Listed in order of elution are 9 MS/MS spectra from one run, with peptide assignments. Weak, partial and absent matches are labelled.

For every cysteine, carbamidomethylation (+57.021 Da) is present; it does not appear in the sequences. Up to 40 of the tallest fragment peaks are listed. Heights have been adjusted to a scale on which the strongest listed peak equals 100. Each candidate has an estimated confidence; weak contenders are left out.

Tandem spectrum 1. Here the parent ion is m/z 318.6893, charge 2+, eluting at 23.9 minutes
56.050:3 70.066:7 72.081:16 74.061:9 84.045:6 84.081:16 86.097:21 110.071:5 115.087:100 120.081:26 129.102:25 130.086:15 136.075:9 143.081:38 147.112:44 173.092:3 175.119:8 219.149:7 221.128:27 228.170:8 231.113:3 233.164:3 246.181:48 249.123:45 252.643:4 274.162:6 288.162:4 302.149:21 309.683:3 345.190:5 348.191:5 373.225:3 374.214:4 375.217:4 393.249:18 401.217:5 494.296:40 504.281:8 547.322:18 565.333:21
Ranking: none found

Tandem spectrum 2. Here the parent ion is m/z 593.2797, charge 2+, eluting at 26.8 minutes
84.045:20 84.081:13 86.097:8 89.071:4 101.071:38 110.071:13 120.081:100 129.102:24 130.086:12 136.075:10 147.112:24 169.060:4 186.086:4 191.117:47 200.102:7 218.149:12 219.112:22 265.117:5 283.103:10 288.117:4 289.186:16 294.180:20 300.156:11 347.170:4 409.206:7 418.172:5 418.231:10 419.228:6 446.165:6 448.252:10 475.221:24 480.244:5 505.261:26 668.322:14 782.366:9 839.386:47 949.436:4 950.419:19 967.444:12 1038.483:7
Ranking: unidentified

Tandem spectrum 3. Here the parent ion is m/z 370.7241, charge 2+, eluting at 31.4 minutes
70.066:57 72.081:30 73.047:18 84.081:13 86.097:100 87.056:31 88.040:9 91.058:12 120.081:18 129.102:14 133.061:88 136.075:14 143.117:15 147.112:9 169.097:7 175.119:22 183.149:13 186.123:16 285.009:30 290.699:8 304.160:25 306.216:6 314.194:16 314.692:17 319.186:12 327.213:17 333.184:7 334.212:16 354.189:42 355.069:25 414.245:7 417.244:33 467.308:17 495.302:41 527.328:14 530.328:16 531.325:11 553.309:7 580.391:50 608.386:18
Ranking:
1) NVLAAPR - 50%
Explained peaks: {"imm. P": 70.066, "imm. V": 72.081, "imm. L/I": 86.097, "a1+": 87.056, "y1+": 175.119, "a2+": 186.123, "y4+": 414.245, "y5+": 527.328}

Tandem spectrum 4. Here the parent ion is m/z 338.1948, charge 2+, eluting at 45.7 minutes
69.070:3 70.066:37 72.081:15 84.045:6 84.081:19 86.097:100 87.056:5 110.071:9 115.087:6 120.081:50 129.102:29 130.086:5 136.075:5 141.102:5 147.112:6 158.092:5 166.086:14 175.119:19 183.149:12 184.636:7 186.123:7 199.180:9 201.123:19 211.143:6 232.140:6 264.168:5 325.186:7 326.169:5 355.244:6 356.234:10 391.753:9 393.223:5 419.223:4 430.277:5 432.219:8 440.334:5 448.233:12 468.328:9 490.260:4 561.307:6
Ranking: no peptide assigned

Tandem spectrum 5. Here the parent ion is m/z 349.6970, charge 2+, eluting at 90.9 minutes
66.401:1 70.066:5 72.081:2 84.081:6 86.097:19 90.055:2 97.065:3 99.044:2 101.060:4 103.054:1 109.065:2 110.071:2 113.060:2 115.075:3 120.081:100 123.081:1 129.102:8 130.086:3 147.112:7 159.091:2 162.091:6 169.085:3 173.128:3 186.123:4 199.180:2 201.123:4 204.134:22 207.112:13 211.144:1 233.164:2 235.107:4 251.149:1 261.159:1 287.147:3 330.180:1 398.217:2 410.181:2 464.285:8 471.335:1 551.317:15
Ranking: unknown

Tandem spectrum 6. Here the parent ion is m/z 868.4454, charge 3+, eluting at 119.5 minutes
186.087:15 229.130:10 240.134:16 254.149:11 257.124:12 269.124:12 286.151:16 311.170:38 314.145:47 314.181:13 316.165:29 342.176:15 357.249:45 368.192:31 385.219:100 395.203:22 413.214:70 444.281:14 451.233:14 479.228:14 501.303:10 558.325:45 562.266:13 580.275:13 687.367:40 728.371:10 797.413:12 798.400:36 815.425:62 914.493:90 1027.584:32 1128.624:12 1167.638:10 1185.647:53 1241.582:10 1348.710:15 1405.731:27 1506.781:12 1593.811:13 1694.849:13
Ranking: no reliable match

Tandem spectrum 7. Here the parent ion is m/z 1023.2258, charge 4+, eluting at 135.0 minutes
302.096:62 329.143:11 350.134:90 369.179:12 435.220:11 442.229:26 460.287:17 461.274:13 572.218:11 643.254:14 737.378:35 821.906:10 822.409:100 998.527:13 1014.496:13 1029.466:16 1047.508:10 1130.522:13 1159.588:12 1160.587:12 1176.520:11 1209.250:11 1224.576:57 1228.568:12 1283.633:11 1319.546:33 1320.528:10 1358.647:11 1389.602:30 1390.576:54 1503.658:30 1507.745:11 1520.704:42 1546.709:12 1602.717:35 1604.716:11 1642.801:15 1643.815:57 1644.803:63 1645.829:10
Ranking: no confident match

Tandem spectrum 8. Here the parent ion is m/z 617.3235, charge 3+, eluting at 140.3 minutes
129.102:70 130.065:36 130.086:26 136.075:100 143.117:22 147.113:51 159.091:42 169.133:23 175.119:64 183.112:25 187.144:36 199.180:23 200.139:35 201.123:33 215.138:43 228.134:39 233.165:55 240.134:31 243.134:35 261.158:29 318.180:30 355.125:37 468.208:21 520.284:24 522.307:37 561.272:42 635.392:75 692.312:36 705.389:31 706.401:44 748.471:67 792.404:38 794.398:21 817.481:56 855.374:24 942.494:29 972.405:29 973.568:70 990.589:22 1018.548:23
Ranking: no reliable match

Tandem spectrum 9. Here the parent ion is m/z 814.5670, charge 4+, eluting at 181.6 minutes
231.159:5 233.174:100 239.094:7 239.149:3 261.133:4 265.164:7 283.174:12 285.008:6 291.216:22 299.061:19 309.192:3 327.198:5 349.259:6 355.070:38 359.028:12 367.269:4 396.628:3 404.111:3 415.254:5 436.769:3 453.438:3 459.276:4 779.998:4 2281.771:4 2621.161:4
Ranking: none found

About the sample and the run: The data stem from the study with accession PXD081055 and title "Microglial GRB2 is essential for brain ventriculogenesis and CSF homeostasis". Organism: Mus musculus. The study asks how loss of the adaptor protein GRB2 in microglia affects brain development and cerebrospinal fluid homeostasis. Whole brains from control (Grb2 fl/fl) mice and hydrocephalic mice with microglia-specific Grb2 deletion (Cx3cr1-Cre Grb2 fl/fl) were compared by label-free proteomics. Whole brain lysed in RIPA, reduced, alkylated, chloroform/methanol precipitated, LysC/trypsin digested, C18 desalted; nanoLC (nanoACQUITY C18, 180 min gradient) on Q Exactive Plus, data-dependent top-20 HCD, label-free quantification. The sample: material: whole brain; genotype: wild type (Grb2 fl/fl control). Digestion: trypsin. MS2 spectra: HCD, acquired on Q Exactive Plus.